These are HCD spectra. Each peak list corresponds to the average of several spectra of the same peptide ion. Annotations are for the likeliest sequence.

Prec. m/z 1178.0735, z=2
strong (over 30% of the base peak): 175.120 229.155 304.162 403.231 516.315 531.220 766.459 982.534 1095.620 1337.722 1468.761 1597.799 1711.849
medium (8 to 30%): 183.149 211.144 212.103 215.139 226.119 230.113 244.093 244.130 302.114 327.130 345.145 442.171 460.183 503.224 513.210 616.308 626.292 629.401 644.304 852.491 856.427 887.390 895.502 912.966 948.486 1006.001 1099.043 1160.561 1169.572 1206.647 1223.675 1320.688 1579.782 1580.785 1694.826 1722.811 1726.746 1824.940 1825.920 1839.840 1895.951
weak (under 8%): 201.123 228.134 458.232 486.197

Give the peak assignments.
1711.849 y14 | 982.534 y8 | 516.315 y4 | 1337.722 y11 | 531.220 b5 | 1468.761 y12 | 175.120 y1 | 766.459 y6 | 1095.620 y9 | 1597.799 y13 | 304.162 y2 | 403.231 y3 | 1169.572 parent-NH3++ | 1223.675 y10 | 460.183 b4 | 302.114 WD internal | 513.210 b5-H2O | 629.401 y5 | 1824.940 y15 | 1825.920 y15 isotope | 895.502 y7 | 644.304 b6 | 856.427 y14++ | 1694.826 y14-NH3 | 887.390 b8 | 948.486 y16++ | 503.224 a5 | 442.171 b4-H2O | 1726.746 b15 | 912.966 y15++ | 1099.043 y18++ | 1895.951 y16 | 1839.840 b16 | 1206.647 y10-NH3 | 1580.785 y13-NH3 | 244.093 NE internal | 1006.001 y17++ | 1320.688 y11-NH3 | 616.308 a6 | 1579.782 y13-H2O | 626.292 b6-H2O | 458.232 QLSE internal | 201.123 LS internal | 228.134 IN internal

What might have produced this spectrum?
SAWDAINEMNQLSEHILVER
Chance of being right: 0.99

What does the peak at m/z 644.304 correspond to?
Identity of m/z 644.304: b6 - the first 6 residues (SAWDAI), charge 1+.

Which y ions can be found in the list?
y1, y2, y3, y4, y5, y6, y7, y8, y9, y10, y11, y12, y13, y14, y15, y16, y17 and y18.

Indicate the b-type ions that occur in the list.
b4, b5, b6, b8, b15 and b16.